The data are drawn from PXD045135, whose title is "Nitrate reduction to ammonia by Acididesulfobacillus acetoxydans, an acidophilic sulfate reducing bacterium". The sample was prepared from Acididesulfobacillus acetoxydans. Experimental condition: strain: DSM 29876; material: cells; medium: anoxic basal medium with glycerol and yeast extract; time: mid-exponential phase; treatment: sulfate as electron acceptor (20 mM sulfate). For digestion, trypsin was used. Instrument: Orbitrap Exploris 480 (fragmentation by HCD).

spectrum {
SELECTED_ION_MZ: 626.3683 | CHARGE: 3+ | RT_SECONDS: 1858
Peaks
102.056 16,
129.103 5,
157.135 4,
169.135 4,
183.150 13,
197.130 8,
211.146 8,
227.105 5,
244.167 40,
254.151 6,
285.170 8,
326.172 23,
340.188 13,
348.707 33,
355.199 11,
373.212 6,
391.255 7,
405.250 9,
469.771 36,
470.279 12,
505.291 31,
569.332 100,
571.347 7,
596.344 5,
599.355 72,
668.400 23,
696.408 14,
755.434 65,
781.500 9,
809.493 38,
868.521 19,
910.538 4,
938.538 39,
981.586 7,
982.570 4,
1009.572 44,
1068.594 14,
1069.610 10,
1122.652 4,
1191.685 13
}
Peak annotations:
  244.167 y2 +PK
  373.212 y3 +E
  569.332 y5 +PV
  285.170 y5^2+
  668.400 y6 +V
  755.434 y7 +S
  868.521 y8 +L
  470.279 y9^2+ +A
  1068.594 y10 +E
  599.355 b5
  696.408 b6 +P
  348.707 b6^2+
  809.493 b7 +I
  405.250 b7^2+
  938.538 b8 +E
  469.771 b8^2+
  1009.572 b9 +A
  505.291 b9^2+
  1122.652 b10 +L
  129.103 y1-H2O
  355.199 y3-H2O
  1191.685 b11-H2O
  596.344 b11-H2O^2+
  781.500 a7
  910.538 a8
  169.135 int VP-CO
  183.150 int PI-CO
  197.130 int VP
  211.146 int PI
  227.105 int EP
  326.172 int PVE
  340.188 int LEP
  102.056 imm. E
Sequence: SRLLEPIEALSVPVEPK - 0.99
Modified residues: none
Molecular formula: C85H145N21O26
Monoisotopic mass: 1876.0670 Da
Precursor mass error: +8.6 ppm
Explained intensity: 94%
Cleavages seen: 10 of 16
Source protein: Dihydroprymidine dehydrogenase domain II, 4Fe-4S cluster (DEACI_4127, A0A8S0WRH5)
Protein positions: 1045-1061
Taxon: Acididesulfobacillus acetoxydans
Measured neutral mass: 1876.083 Da
Stretches of unproven order: S1-E5, P13-V14, P16-K17